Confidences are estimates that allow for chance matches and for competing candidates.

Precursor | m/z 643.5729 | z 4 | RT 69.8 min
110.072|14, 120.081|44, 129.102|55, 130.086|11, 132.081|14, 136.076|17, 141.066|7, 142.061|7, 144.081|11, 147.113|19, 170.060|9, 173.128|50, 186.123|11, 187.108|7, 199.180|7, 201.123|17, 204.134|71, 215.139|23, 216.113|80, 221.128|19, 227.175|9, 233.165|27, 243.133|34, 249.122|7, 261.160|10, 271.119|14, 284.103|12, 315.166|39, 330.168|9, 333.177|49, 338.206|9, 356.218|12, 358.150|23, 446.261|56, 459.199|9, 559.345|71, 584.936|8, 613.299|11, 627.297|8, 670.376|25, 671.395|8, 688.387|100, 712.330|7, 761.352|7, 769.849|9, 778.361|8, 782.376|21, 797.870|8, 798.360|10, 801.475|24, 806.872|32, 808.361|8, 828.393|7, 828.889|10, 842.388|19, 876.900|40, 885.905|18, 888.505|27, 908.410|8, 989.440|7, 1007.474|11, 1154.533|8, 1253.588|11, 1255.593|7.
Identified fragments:
mz,ion
147.113,y1
204.134,y2
333.177,y3
446.261,y4
559.345,y5
688.387,y6
801.475,y7
888.505,y8
358.150,b2
459.199,b3
1253.588,b10
627.297,b10(2+)
778.361,b14(2+)
806.872,b15(2+)
842.388,b16(2+)
885.905,b17(2+)
129.102,y1-18
130.086,y1-17
186.123,y2-18
187.108,y2-17
315.166,y3-18
670.376,y6-18
712.330,b12-18(2+)
769.849,b14-17(2+)
797.870,b15-18(2+)
798.360,b15-17(2+)
876.900,b17-18(2+)
216.113,a1
173.128,internal SL-28
199.180,internal LL-28
201.123,internal SL
215.139,internal LE-28
227.175,internal LL
243.133,internal LE
330.168,internal SLE
338.206,internal LEL-18
356.218,internal LEL
110.072,imm H
Leading candidate: [Carbamidomethyl]-WNTEDKVSHVSTGGGASLELLEGK (70%)

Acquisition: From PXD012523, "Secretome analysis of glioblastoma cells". The sample is from Homo sapiens. Conditions of this sample: strain: LN308 glioblastoma cell line; material: conditioned medium (secretome); medium: serum-free DMEM; extract: ethanol-precipitated proteins, tryptic digest. Protein digestion was performed with trypsin. Instrument: Q Exactive, HCD.